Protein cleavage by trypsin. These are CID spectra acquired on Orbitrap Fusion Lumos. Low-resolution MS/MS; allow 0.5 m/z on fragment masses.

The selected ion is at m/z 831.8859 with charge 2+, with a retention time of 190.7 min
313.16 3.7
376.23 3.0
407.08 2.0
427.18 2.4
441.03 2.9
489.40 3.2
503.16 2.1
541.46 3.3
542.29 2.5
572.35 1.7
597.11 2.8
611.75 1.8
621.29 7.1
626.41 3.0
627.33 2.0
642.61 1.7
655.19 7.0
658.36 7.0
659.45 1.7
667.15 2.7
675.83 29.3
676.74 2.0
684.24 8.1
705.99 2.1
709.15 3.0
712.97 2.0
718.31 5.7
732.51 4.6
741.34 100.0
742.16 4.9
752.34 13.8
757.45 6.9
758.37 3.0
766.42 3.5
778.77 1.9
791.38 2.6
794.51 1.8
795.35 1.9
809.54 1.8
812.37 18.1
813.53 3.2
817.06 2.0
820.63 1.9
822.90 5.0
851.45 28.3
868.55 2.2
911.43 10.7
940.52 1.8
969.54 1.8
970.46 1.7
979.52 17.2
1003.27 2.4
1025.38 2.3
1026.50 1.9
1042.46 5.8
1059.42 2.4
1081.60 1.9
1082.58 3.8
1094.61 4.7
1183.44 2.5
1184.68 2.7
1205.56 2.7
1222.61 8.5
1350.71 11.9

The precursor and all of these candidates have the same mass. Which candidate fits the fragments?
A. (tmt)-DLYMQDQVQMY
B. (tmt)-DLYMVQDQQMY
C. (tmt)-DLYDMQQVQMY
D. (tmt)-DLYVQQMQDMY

Best fit: B
Count the b and y ions that match: 9 for A, 14 for B, 7 for C and 5 for D.

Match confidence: 99%
Assigned peaks: 313.16 (y2) | 621.29 (b3) | 684.24 (y5) | 752.34 (b4) | 812.37 (y6) | 813.53 (y6 isotope) | 822.90 (parent-H2O++) | 851.45 (b5) | 911.43 (y7) | 979.52 (b6) | 1025.38 (y8-NH3) | 1026.50 (y8-NH3 isotope) | 1042.46 (y8) | 1094.61 (b7) | 1222.61 (b8) | 1350.71 (b9)